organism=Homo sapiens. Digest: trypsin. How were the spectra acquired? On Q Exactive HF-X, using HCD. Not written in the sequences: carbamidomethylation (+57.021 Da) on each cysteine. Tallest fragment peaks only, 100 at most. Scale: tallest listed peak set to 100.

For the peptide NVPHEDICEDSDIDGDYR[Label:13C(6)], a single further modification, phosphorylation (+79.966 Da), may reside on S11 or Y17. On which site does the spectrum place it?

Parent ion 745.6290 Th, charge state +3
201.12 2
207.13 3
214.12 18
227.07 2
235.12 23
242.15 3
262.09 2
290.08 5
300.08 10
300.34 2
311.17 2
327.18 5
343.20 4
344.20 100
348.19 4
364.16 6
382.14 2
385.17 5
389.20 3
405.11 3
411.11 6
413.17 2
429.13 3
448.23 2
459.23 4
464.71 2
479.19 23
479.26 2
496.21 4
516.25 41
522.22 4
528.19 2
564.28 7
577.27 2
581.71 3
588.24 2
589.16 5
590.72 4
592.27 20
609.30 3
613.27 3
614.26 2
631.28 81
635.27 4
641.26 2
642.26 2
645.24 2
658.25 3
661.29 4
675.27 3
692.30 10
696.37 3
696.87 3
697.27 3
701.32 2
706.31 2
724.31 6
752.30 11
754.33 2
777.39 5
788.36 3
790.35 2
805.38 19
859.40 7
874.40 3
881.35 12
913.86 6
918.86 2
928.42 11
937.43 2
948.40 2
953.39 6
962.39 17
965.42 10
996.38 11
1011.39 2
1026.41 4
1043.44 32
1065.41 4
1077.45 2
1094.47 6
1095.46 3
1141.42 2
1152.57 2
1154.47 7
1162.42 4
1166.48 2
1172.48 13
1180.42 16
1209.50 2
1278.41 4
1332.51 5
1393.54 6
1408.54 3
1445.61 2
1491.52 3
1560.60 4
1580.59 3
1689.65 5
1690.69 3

The fragment evidence, y2 at 344.20, y4 at 516.25 and y5 at 631.28, agrees with S11 but not with Y17. The site turns out to be S11: NVPHEDICEDS[Phospho]DIDGDYR[Label:13C(6)].

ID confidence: confident, 99%
Fragment assignments:
y2: 344.20
y3: 459.23
y4: 516.25
y5: 631.28
y7: 859.40
y8: 1026.41
y9: 1141.42
y16^2: 1011.39
b2: 214.12
b3: 311.17
b4: 448.23
b5: 577.27
b6: 692.30
b7: 805.38
b8: 965.42
b9: 1094.47
b10: 1209.50
b12: 1491.52
y2-NH3: 327.18
y5-H2O: 613.27
y5-NH3: 614.26
y8-H3PO4: 928.42
y8-H3PO4^2: 464.71
y9-H3PO4: 1043.44
y9-H3PO4^2: 522.22
y10-H3PO4: 1172.48
y11-H3PO4: 1332.51
y12-H3PO4: 1445.61
y13-H3PO4: 1560.60
y14-H3PO4: 1689.65
y15-H3PO4^2: 913.86
y16-H3PO4^2: 962.39
b6-NH3: 675.27
b7-NH3: 788.36
b8-NH3: 948.40
b9-NH3: 1077.45
b12-H3PO4: 1393.54
b12-H3PO4^2: 697.27
a7: 777.39
a8: 937.43
internal PH-CO: 207.13
internal PH: 235.12
internal CE-CO: 262.09
internal CE: 290.08
internal PHE: 364.16
internal HED: 382.14
internal CED: 405.11
internal PHED: 479.19
internal PHEDI: 592.27
internal PHEDIC: 752.30